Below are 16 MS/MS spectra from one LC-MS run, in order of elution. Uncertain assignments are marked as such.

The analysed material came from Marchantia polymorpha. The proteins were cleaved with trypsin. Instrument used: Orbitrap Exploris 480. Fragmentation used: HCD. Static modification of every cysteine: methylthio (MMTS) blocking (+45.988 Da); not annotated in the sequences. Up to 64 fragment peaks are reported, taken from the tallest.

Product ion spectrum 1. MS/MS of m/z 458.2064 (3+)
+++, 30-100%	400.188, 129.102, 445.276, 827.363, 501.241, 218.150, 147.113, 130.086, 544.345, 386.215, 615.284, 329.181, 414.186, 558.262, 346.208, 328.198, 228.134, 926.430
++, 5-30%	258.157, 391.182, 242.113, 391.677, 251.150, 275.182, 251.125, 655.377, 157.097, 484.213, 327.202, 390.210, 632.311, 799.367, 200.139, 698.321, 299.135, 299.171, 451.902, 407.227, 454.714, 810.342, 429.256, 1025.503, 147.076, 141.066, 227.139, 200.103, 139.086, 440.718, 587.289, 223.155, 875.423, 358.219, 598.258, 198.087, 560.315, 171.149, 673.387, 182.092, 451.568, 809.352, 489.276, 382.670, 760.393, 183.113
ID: SSADHDAEAVNTR
Estimated confidence: 65%
Fragment ions:
* 390.210 = y3+
* 489.276 = y4+
* 560.315 = y5+
* 760.393 = y7+
* 875.423 = y8+
* 400.188 = y11+++
* 258.157 = y2-H2O+
* 147.076 = a2+

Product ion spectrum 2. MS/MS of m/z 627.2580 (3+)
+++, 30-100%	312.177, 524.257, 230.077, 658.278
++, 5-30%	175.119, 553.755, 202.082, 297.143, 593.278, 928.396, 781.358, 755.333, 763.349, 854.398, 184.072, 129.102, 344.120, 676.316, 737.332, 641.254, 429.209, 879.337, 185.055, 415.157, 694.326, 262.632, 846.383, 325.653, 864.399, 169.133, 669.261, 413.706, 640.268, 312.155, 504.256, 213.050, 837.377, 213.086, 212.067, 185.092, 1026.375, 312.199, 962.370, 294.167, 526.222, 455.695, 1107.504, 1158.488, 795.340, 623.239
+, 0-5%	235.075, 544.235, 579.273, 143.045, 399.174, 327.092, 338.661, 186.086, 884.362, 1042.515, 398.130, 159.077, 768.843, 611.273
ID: NDNAKDPVM[Oxidation]STS[Phospho]PDHR
Estimated confidence: 99%
Molecular formula: C71H115N24O32PS; Theoretical neutral mass: 1878.7568 Da; Order taken from the database: N1-D2, S10-S12, P13-D14
Fragment ions:
* 175.119 = y1+
* 312.177 = y2+
* 524.257 = y4+
* 262.632 = y4++
* 879.337 = y7+
* 1026.375 = y8+
* 669.261 = y11++
* 230.077 = b2+
* 344.120 = b3+
* 415.157 = b4+
* 658.278 = b6+
* 755.333 = b7+
* 854.398 = b8+
* 294.167 = y2-H2O+
* 593.278 = y5-H3PO4+
* 297.143 = y5-H3PO4++
* 694.326 = y6-H3PO4+
* 781.358 = y7-H3PO4+
* 928.396 = y8-H3PO4+
* 962.370 = y8-CH4SO+
* 1158.488 = y10-CH4SO+
* 212.067 = b2-H2O+
* 213.050 = b2-NH3+
* 327.092 = b3-NH3+
* 398.130 = b4-NH3+
* 526.222 = b5-NH3+
* 640.268 = b6-H2O+
* 641.254 = b6-NH3+
* 837.377 = b8-NH3+
* 202.082 = a2+
* 185.092 = DP-CO internal
* 186.086 = NA internal
* 213.086 = DP internal
* 235.075 = M[Oxidation]S internal
* 312.155 = DPV internal
* 429.209 = DNAK internal

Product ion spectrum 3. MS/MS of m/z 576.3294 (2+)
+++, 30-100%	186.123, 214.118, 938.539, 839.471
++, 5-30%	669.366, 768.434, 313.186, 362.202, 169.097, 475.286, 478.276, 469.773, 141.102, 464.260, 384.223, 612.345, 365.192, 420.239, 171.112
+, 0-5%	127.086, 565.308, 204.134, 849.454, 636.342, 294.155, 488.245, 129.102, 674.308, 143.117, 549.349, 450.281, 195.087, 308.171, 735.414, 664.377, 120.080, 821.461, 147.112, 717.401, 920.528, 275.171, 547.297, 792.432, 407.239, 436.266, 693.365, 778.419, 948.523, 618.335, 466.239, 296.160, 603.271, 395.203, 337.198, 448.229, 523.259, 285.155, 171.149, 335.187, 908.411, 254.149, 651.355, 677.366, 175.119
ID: NVVAVGHISAGK
Estimated confidence: 99%
Molecular formula: C50H86N16O15; Theoretical neutral mass: 1150.6459 Da; Order taken from the database: N1-V2
Fragment ions:
* 147.112 = y1+
* 204.134 = y2+
* 275.171 = y3+
* 362.202 = y4+
* 475.286 = y5+
* 612.345 = y6+
* 669.366 = y7+
* 335.187 = y7++
* 768.434 = y8+
* 839.471 = y9+
* 420.239 = y9++
* 938.539 = y10+
* 469.773 = y10++
* 214.118 = b2+
* 313.186 = b3+
* 384.223 = b4+
* 677.366 = b7+
* 948.523 = b10+
* 129.102 = y1-H2O+
* 651.355 = y7-H2O+
* 821.461 = y9-H2O+
* 920.528 = y10-H2O+
* 296.160 = b3-NH3+
* 186.123 = a2+
* 143.117 = VA-CO internal
* 171.112 = VA internal
* 195.087 = GH internal
* 294.155 = VGH internal
* 308.171 = GHI internal
* 365.192 = AVGH internal
* 395.203 = GHIS internal
* 407.239 = VGHI internal

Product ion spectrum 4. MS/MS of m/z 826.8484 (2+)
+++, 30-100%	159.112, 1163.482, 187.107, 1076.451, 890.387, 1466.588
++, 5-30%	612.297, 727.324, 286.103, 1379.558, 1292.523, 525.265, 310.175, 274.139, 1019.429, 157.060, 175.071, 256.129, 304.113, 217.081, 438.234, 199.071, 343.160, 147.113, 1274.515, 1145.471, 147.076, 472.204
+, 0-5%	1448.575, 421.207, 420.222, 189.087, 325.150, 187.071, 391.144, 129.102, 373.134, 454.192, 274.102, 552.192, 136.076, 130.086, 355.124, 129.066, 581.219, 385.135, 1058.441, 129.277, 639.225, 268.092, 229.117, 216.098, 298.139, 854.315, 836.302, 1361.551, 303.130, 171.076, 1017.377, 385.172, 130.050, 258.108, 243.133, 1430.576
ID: SVSSESGEYDSSQYK
Estimated confidence: 99%
Molecular formula: C68H101N17O31; Theoretical neutral mass: 1651.6849 Da; Order taken from the database: S1-V2
Fragment ions:
* 147.113 = y1+
* 310.175 = y2+
* 438.234 = y3+
* 525.265 = y4+
* 612.297 = y5+
* 727.324 = y6+
* 890.387 = y7+
* 1019.429 = y8+
* 1076.451 = y9+
* 1163.482 = y10+
* 1292.523 = y11+
* 1379.558 = y12+
* 1466.588 = y13+
* 187.107 = b2+
* 274.139 = b3+
* 129.102 = y1-H2O+
* 130.086 = y1-NH3+
* 420.222 = y3-H2O+
* 421.207 = y3-NH3+
* 1058.441 = y9-H2O+
* 1145.471 = y10-H2O+
* 1274.515 = y11-H2O+
* 1361.551 = y12-H2O+
* 1448.575 = y13-H2O+
* 256.129 = b3-H2O+
* 343.160 = b4-H2O+
* 472.204 = b5-H2O+
* 159.112 = a2+
* 147.076 = SS-CO internal
* 157.060 = SS-H2O internal
* 175.071 = SS internal
* 187.071 = GE internal
* 189.087 = SE-CO internal
* 199.071 = SE-H2O internal
* 216.098 = SQ internal
* 217.081 = SE internal
* 274.102 = ESG internal
* 286.103 = SSE-H2O internal
* 303.130 = SSQ internal
* 304.113 = SSE internal
* 391.144 = SSES internal
* 136.076 = imm. Y

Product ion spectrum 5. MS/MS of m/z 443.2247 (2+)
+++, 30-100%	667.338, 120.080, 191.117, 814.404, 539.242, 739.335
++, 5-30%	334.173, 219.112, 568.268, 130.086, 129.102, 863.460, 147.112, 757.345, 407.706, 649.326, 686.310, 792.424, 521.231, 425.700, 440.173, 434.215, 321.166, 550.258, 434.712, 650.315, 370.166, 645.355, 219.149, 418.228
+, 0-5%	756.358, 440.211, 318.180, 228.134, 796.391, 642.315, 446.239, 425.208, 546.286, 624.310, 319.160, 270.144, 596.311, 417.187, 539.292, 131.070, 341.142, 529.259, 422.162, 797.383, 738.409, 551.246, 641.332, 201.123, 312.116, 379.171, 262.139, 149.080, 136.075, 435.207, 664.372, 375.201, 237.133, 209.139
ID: none found

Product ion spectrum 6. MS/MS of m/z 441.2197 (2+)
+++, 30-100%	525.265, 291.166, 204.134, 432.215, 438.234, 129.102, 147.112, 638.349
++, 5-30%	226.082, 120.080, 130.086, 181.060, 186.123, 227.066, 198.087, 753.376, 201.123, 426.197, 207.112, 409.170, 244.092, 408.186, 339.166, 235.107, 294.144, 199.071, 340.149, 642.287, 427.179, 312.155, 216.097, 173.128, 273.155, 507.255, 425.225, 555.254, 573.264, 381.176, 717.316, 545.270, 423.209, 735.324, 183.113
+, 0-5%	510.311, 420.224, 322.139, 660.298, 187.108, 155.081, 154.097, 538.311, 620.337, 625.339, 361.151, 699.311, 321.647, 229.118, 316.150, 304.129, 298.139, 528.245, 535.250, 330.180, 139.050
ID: QDLSFSGK
Estimated confidence: 99%
Molecular formula: C38H60N10O14; Theoretical neutral mass: 880.4290 Da; Order taken from the database: none
Fragment ions:
* 147.112 = y1+
* 204.134 = y2+
* 291.166 = y3+
* 438.234 = y4+
* 525.265 = y5+
* 638.349 = y6+
* 753.376 = y7+
* 244.092 = b2+
* 735.324 = b7+
* 129.102 = y1-H2O+
* 130.086 = y1-NH3+
* 186.123 = y2-H2O+
* 187.108 = y2-NH3+
* 273.155 = y3-H2O+
* 420.224 = y4-H2O+
* 507.255 = y5-H2O+
* 620.337 = y6-H2O+
* 226.082 = b2-H2O+
* 227.066 = b2-NH3+
* 339.166 = b3-H2O+
* 340.149 = b3-NH3+
* 426.197 = b4-H2O+
* 427.179 = b4-NH3+
* 573.264 = b5-H2O+
* 660.298 = b6-H2O+
* 717.316 = b7-H2O+
* 216.097 = a2+
* 432.215 = prec-H2O++
* 173.128 = LS-CO internal
* 183.113 = LS-H2O internal
* 201.123 = LS internal
* 207.112 = SF-CO internal
* 229.118 = DL internal
* 235.107 = SF internal
* 298.139 = DLS-H2O internal
* 304.129 = SFS-H2O internal
* 316.150 = DLS internal
* 322.139 = SFS internal
* 120.080 = imm. F

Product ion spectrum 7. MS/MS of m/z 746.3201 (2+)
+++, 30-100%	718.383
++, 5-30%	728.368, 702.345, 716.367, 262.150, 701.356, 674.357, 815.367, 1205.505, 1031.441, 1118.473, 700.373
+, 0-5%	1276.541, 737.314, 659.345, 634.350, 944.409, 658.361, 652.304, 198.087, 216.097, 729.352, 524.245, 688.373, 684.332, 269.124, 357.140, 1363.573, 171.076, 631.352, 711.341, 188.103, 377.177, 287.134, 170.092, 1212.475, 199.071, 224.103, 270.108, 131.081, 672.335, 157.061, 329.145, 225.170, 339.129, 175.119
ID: QSASSSEYQFDSR
Estimated confidence: 99%
Molecular formula: C61H90N18O26; Theoretical neutral mass: 1490.6274 Da; Order taken from the database: none
Fragment ions:
* 175.119 = y1+
* 262.150 = y2+
* 377.177 = y3+
* 524.245 = y4+
* 652.304 = y5+
* 815.367 = y6+
* 944.409 = y7+
* 1031.441 = y8+
* 1118.473 = y9+
* 1205.505 = y10+
* 1276.541 = y11+
* 1363.573 = y12+
* 216.097 = b2+
* 287.134 = b3+
* 198.087 = b2-H2O+
* 199.071 = b2-NH3+
* 269.124 = b3-H2O+
* 270.108 = b3-NH3+
* 357.140 = b4-NH3+
* 1212.475 = b11-H2O+
* 188.103 = a2+
* 737.314 = prec-H2O++

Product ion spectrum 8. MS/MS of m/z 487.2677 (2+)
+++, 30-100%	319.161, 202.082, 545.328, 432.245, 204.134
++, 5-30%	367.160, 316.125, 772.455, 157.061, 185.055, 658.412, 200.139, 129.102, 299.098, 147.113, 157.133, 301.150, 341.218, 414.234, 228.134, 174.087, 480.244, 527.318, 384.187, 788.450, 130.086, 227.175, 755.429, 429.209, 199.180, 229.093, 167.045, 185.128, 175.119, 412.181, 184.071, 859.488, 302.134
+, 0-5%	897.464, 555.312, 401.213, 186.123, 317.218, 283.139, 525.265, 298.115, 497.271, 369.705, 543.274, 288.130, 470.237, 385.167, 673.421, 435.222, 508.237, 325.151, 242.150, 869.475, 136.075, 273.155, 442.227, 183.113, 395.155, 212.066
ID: SNNILLN[Deamidated]GK
Estimated confidence: 99%
Molecular formula: C41H72N12O15; Theoretical neutral mass: 972.5240 Da; Order taken from the database: S1-N2
Fragment ions:
* 147.113 = y1+
* 204.134 = y2+
* 319.161 = y3+
* 432.245 = y4+
* 545.328 = y5+
* 658.412 = y6+
* 772.455 = y7+
* 202.082 = b2+
* 316.125 = b3+
* 429.209 = b4+
* 129.102 = y1-H2O+
* 130.086 = y1-NH3+
* 186.123 = y2-H2O+
* 301.150 = y3-H2O+
* 302.134 = y3-NH3+
* 414.234 = y4-H2O+
* 755.429 = y7-NH3+
* 869.475 = y8-NH3+
* 184.071 = b2-H2O+
* 185.055 = b2-NH3+
* 298.115 = b3-H2O+
* 299.098 = b3-NH3+
* 412.181 = b4-NH3+
* 525.265 = b5-NH3+
* 174.087 = a2+
* 288.130 = a3+
* 401.213 = a4+
* 199.180 = IL-CO internal
* 200.139 = NI-CO internal
* 227.175 = IL internal
* 228.134 = NI internal
* 229.093 = NN internal
* 341.218 = NIL internal

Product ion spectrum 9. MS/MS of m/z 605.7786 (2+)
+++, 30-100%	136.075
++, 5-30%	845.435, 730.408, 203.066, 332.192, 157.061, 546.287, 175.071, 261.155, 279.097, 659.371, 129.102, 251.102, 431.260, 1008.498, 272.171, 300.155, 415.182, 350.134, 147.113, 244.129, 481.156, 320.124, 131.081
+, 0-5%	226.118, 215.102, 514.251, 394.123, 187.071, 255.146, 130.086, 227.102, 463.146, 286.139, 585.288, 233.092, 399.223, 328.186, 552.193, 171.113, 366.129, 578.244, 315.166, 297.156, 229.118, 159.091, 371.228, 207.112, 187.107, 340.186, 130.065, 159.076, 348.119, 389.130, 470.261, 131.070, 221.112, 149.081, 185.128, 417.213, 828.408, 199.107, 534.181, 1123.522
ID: SDYDALDVANK
Estimated confidence: 90%
Molecular formula: C51H79N13O21; Theoretical neutral mass: 1209.5513 Da; Order taken from the database: none
Fragment ions:
* 147.113 = y1+
* 261.155 = y2+
* 332.192 = y3+
* 431.260 = y4+
* 546.287 = y5+
* 659.371 = y6+
* 730.408 = y7+
* 845.435 = y8+
* 1008.498 = y9+
* 1123.522 = y10+
* 203.066 = b2+
* 366.129 = b3+
* 481.156 = b4+
* 552.193 = b5+
* 129.102 = y1-H2O+
* 130.086 = y1-NH3+
* 244.129 = y2-NH3+
* 315.166 = y3-NH3+
* 828.408 = y8-NH3+
* 348.119 = b3-H2O+
* 463.146 = b4-H2O+
* 534.181 = b5-H2O+
* 175.071 = a2+
* 159.076 = DA-CO internal
* 171.113 = VA internal
* 185.128 = AL internal
* 187.071 = DA internal
* 187.107 = DV-CO internal
* 215.102 = DV internal
* 229.118 = LD internal
* 251.102 = DY-CO internal
* 279.097 = DY internal
* 286.139 = DVA internal
* 300.155 = DAL internal
* 328.186 = LDV internal
* 350.134 = YDA internal
* 394.123 = DYD internal
* 399.223 = ALDV internal
* 415.182 = DALD internal
* 136.075 = imm. Y

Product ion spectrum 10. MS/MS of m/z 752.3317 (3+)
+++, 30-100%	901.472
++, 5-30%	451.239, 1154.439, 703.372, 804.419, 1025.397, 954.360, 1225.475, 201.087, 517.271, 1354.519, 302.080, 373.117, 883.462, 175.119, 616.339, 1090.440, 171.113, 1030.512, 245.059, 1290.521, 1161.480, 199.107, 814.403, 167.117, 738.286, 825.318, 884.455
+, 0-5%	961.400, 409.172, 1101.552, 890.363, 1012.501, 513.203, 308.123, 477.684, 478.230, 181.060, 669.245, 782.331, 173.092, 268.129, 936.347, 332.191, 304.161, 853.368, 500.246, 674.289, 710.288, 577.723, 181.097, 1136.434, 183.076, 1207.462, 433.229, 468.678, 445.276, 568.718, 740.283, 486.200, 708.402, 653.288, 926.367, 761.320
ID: M[Oxidation]N[Ammonia-loss]GALDHSEAEAEPTSVNVER
Estimated confidence: 75%
Fragment ions:
* 175.119 = y1+
* 304.161 = y2+
* 517.271 = y4+
* 616.339 = y5+
* 703.372 = y6+
* 804.419 = y7+
* 901.472 = y8+
* 451.239 = y8++
* 1030.512 = y9+
* 1101.552 = y10+
* 245.059 = b2+
* 302.080 = b3+
* 373.117 = b4+
* 486.200 = b5+
* 738.286 = b7+
* 825.318 = b8+
* 954.360 = b9+
* 477.684 = b9++
* 1025.397 = b10+
* 513.203 = b10++
* 1154.439 = b11+
* 577.723 = b11++
* 1225.475 = b12+
* 1354.519 = b13+
* 500.246 = y4-NH3+
* 883.462 = y8-H2O+
* 1012.501 = y9-H2O+
* 181.060 = b2-CH4SO+
* 674.289 = b7-CH4SO+
* 761.320 = b8-CH4SO+
* 890.363 = b9-CH4SO+
* 936.347 = b9-H2O+
* 468.678 = b9-H2O++
* 961.400 = b10-CH4SO+
* 1090.440 = b11-CH4SO+
* 1136.434 = b11-H2O+
* 568.718 = b11-H2O++
* 1161.480 = b12-CH4SO+
* 1207.462 = b12-H2O+
* 1290.521 = b13-CH4SO+
* 669.245 = b13-NH3++
* 710.288 = a7+
* 926.367 = a9+
* 171.113 = PT-CO internal
* 173.092 = EA-CO internal
* 181.097 = PT-H2O internal
* 183.076 = EA-H2O internal
* 199.107 = PT internal
* 201.087 = EA internal

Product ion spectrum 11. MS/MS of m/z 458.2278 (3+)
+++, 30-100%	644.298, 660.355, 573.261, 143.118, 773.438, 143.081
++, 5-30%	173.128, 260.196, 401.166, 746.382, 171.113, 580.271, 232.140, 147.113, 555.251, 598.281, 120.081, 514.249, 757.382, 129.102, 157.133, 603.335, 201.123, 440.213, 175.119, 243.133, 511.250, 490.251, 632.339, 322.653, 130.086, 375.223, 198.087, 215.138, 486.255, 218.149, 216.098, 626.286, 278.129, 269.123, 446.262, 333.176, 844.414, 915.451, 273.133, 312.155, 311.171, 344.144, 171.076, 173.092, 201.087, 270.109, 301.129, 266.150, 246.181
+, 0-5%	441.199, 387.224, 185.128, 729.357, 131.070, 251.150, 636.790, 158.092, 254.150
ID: QSLEASLAET[Dehydrated]EGR
Estimated confidence: 45%
Next best: QSLEASLAETE[Dehydrated]GR (20%); QSLEASLAE[Dehydrated]TEGR (20%)
Same sequence; the site is what is uncertain.
Fragment ions under the best match:
* 175.119 = y1+
* 232.140 = y2+
* 573.261 = y5+
* 644.298 = y6+
* 322.653 = y6++
* 757.382 = y7+
* 844.414 = y8+
* 915.451 = y9+
* 216.098 = b2+
* 158.092 = y1-NH3+
* 555.251 = y5-H2O+
* 278.129 = y5-H2O++
* 626.286 = y6-H2O+
* 198.087 = b2-H2O+
* 311.171 = b3-H2O+
* 312.155 = b3-NH3+
* 440.213 = b4-H2O+
* 441.199 = b4-NH3+
* 511.250 = b5-H2O+
* 598.281 = b6-H2O+
* 270.109 = T[Dehydrated]EG internal

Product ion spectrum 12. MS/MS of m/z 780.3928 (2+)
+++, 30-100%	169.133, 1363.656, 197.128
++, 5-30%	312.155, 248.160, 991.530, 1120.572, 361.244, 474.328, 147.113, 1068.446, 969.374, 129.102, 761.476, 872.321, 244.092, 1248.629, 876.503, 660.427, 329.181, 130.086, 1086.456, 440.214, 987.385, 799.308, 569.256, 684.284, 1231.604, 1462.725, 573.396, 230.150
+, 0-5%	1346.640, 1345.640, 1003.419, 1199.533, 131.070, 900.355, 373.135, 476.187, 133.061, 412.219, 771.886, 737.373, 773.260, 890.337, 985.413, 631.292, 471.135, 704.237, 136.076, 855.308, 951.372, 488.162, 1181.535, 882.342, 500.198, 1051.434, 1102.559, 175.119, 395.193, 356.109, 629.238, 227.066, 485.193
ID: PVDQEDDTSVLLTK
Estimated confidence: 99%
Molecular formula: C66H110N16O27; Theoretical neutral mass: 1558.7726 Da; Order taken from the database: none
Fragment ions:
* 147.113 = y1+
* 248.160 = y2+
* 361.244 = y3+
* 474.328 = y4+
* 573.396 = y5+
* 660.427 = y6+
* 761.476 = y7+
* 876.503 = y8+
* 991.530 = y9+
* 1120.572 = y10+
* 1248.629 = y11+
* 1363.656 = y12+
* 1462.725 = y13+
* 197.128 = b2+
* 312.155 = b3+
* 440.214 = b4+
* 569.256 = b5+
* 684.284 = b6+
* 799.308 = b7+
* 900.355 = b8+
* 987.385 = b9+
* 1086.456 = b10+
* 1199.533 = b11+
* 129.102 = y1-H2O+
* 130.086 = y1-NH3+
* 230.150 = y2-H2O+
* 1102.559 = y10-H2O+
* 1231.604 = y11-NH3+
* 1345.640 = y12-H2O+
* 1346.640 = y12-NH3+
* 882.342 = b8-H2O+
* 969.374 = b9-H2O+
* 1068.446 = b10-H2O+
* 1181.535 = b11-H2O+
* 169.133 = a2+
* 412.219 = a4+
* 771.886 = prec-NH3++
* 244.092 = DQ internal
* 373.135 = DQE internal
* 488.162 = DQED internal

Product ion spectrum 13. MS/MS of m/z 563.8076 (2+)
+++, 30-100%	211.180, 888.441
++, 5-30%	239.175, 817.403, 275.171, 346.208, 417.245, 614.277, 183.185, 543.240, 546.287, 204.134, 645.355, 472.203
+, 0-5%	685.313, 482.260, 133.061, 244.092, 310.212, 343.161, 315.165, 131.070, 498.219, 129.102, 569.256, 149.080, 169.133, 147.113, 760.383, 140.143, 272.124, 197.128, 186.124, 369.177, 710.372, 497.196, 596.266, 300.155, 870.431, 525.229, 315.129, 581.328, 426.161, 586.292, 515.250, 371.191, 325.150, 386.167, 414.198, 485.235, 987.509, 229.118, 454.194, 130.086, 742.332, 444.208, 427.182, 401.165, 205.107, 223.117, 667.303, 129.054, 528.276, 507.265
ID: [Delta:H(2)C(2)]-IVAGDVEAAAGK
Estimated confidence: 85%
Theoretical neutral mass: 1125.6030 Da; Order taken from the database: none
Fragment ions:
* 147.113 = y1+
* 204.134 = y2+
* 275.171 = y3+
* 346.208 = y4+
* 417.245 = y5+
* 546.287 = y6+
* 645.355 = y7+
* 760.383 = y8+
* 817.403 = y9+
* 888.441 = y10+
* 987.509 = y11+
* 239.175 = b2+
* 310.212 = b3+
* 482.260 = b5+
* 581.328 = b6+
* 710.372 = b7+
* 129.102 = y1-H2O+
* 130.086 = y1-NH3+
* 186.124 = y2-H2O+
* 528.276 = y6-H2O+
* 870.431 = y10-H2O+
* 211.180 = a2+
* 229.118 = VE internal
* 244.092 = AGD internal
* 272.124 = GDV internal
* 300.155 = VEA internal
* 343.161 = VAGD internal
* 371.191 = VEAA internal
* 401.165 = GDVE internal

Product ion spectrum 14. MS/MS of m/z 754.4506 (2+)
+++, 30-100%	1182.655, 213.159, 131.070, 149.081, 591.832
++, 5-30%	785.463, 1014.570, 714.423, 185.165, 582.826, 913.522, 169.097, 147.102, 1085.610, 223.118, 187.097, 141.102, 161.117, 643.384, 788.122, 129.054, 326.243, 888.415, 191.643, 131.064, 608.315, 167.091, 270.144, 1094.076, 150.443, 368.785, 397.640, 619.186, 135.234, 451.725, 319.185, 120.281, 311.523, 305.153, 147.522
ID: LVIPATQAANILGAR
Estimated confidence: 99%
Molecular formula: C67H118N20O19; Theoretical neutral mass: 1506.8882 Da; Order taken from the database: L1-V2, N10-R15
Fragment ions:
* 643.384 = y6+
* 714.423 = y7+
* 785.463 = y8+
* 913.522 = y9+
* 1014.570 = y10+
* 1085.610 = y11+
* 1182.655 = y12+
* 591.832 = y12++
* 213.159 = b2+
* 326.243 = b3+
* 582.826 = y12-H2O++
* 185.165 = a2+
* 141.102 = PA-CO internal
* 169.097 = PA internal
* 270.144 = PAT internal

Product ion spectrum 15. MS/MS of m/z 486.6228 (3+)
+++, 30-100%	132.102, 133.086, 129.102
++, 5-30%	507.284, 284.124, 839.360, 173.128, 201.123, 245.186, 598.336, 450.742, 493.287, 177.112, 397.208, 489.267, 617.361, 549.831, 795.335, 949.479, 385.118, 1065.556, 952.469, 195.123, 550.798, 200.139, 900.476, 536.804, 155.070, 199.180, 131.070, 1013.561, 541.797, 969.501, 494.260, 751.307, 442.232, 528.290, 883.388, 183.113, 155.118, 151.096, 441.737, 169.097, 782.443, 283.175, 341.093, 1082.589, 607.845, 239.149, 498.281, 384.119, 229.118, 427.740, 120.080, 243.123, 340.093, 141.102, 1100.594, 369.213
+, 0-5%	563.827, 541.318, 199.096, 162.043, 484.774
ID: KATSTKPADLLSLL
Estimated confidence: 99%
Molecular formula: C65H116N16O21; Theoretical neutral mass: 1456.8501 Da; Order taken from the database: K1-A2, S4-T5, P7-D9
Fragment ions:
* 132.102 = y1+
* 245.186 = y2+
* 200.139 = b2+
* 151.096 = b3++
* 489.267 = b5+
* 617.361 = b6+
* 900.476 = b9+
* 450.742 = b9++
* 1013.561 = b10+
* 507.284 = b10++
* 563.827 = b11++
* 183.113 = b2-NH3+
* 283.175 = b3-H2O+
* 441.737 = b9-H2O++
* 442.232 = b9-NH3++
* 498.281 = b10-H2O++
* 598.336 = b12-H2O++
* 284.124 = PAD internal
* 397.208 = PADL internal

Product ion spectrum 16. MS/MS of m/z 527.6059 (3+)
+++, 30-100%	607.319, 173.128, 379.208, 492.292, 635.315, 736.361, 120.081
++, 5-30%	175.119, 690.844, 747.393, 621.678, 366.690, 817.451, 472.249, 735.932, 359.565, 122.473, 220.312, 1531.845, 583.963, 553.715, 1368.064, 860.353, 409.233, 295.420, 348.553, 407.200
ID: SLDRYPLEDLFGR
Estimated confidence: 99%
Molecular formula: C71H109N19O22; Theoretical neutral mass: 1579.7995 Da; Order taken from the database: D3-R4, F11-G12
Fragment ions:
* 175.119 = y1+
* 379.208 = y3+
* 492.292 = y4+
* 607.319 = y5+
* 736.361 = y6+
* 690.844 = y11++
* 747.393 = y12++
* 472.249 = b4+
* 635.315 = b5+
* 366.690 = b6++
* 173.128 = a2+
* 120.081 = imm. F